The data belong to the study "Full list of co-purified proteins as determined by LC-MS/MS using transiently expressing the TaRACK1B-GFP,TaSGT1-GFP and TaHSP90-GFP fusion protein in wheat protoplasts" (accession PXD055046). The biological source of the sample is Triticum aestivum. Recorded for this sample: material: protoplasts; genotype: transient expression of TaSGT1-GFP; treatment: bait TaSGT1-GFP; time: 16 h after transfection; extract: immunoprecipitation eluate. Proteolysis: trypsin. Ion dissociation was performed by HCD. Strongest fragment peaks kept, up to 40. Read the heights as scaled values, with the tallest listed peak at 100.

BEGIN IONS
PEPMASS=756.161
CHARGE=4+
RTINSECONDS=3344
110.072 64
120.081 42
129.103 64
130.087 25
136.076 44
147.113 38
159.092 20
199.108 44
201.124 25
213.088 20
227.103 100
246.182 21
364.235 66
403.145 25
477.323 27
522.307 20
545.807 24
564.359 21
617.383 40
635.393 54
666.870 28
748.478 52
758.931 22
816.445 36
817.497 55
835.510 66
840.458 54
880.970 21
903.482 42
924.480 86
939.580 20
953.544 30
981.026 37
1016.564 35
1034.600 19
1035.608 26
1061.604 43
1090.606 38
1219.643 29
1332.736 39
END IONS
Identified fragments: y1 at 147.113; y2 at 246.182; y8 at 840.458; y9 at 953.544; y10 at 1090.606; y10++ at 545.807; y11 at 1219.643; y12 at 1332.736; y12++ at 666.870; y14++ at 758.931; y15++ at 816.445; y16++ at 880.970; y17++ at 924.480; y18++ at 981.026; b3 at 364.235; b4 at 477.323; b5 at 564.359; b6 at 635.393; b7 at 748.478; b8 at 835.510; b10 at 1061.604; y1-H2O at 129.103; y1-NH3 at 130.087; b6-H2O at 617.383; b8-H2O at 817.497; b10-H2O++ at 522.307; internal PE-CO at 199.108; internal IS at 201.124; internal PE at 227.103; internal SEDA at 403.145; imm(H) at 110.072
Sequence: IIHISALSPEISEDAILEHLGEHGTIVK
How sure: 99%
Mods: none
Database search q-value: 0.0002
Protein: RRM domain-containing protein (LOC123079883, A0A3B6GXI9)
Residues: 363-390
Species: Triticum aestivum